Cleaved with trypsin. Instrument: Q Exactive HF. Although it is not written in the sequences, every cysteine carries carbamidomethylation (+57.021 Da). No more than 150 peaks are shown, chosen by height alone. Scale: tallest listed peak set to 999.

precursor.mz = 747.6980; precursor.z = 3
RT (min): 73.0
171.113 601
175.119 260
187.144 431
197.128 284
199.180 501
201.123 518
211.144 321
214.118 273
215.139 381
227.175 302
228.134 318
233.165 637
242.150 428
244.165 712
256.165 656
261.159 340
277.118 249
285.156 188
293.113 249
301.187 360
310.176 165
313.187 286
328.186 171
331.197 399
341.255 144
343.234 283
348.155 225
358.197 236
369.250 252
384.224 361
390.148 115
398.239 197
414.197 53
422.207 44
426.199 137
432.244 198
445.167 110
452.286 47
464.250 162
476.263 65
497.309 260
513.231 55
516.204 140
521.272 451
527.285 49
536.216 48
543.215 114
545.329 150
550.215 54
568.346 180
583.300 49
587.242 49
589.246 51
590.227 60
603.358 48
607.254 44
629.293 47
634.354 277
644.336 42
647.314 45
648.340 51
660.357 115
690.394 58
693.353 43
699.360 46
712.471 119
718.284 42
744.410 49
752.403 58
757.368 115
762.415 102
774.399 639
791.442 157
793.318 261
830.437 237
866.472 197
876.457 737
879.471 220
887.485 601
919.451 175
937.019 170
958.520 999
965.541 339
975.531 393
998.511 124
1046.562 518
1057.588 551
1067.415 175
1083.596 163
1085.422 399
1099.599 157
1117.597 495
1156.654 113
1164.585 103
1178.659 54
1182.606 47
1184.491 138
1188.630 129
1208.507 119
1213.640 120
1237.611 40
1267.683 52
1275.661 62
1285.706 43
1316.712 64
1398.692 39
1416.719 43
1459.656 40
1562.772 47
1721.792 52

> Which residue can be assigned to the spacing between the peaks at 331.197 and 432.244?
With a residue mass of 101.048, threonine (T) matches the gap of 101.047.

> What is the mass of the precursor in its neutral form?
Applying (m/z − 1.00728) × 3 yields 2240.072 Da.

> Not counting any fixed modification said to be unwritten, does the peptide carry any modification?
Negative.

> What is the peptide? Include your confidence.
{"QMFEAEGYEVVAINDLTSPK": 0.99}

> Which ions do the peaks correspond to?
958.520  y9
244.165  y2
774.399  y7
887.485  y8
1057.588  y10
331.197  y3
1085.422  b9
313.187  y3-18
634.354  y12-18^2+
793.318  b7
348.155  internal FEA
432.244  y4
398.239  internal VAIN
1067.415  b9-18
328.186  internal EVV
310.176  internal EVV-18
545.329  y5
1184.491  b10
660.357  y6
390.148  b3-17
757.368  y7-17
1156.654  y11
590.227  b5-17
414.197  internal AIND
1267.683  y12-18
589.246  b5-18
536.216  b4
607.254  b5
1285.706  y12
718.284  b6-18